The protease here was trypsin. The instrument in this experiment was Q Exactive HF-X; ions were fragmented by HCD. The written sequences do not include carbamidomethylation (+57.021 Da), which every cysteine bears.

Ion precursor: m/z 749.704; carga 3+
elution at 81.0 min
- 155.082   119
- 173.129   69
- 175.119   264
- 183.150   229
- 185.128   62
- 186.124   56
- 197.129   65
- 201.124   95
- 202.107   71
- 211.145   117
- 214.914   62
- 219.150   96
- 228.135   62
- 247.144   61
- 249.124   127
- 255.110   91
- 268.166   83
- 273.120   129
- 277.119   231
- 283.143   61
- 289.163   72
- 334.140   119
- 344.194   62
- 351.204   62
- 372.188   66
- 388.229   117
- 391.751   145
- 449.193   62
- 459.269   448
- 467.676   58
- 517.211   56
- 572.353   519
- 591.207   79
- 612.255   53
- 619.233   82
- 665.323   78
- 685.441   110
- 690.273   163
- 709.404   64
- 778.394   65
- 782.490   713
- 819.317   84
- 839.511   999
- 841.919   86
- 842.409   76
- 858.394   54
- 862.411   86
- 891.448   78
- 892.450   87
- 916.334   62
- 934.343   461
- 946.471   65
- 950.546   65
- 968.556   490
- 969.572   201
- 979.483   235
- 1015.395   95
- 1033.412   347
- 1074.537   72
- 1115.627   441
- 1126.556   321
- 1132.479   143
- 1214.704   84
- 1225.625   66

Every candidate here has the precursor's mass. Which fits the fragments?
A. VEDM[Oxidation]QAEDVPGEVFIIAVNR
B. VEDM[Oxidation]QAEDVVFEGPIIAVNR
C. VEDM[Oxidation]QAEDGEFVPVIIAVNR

VEDM[Oxidation]QAEDVVFEGPIIAVNR (B).

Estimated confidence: 0.99
Peak assignments: int. GP (155.082) | y1 (175.119) | int. PI-CO (183.150) | int. IA (185.128) | a2 (201.124) | int. PI (211.145) | int. VF-CO (219.150) | int. VF (247.144) | int. FE-CO (249.124) | int. GPI (268.166) | int. FE (277.119) | y2 (289.163) | int. FEG (334.140) | y3 (388.229) | y7(2+) (391.751) | y4 (459.269) | y5 (572.353) | b5 (619.233) | y6 (685.441) | b6 (690.273) | y7 (782.490) | b7 (819.317) | y8 (839.511) | b8-H2O (916.334) | b8 (934.343) | y9-H2O (950.546) | y9 (968.556) | b9-H2O (1015.395) | b9 (1033.412) | y19(2+) (1074.537) | y10 (1115.627) | b10 (1132.479) | y11 (1214.704)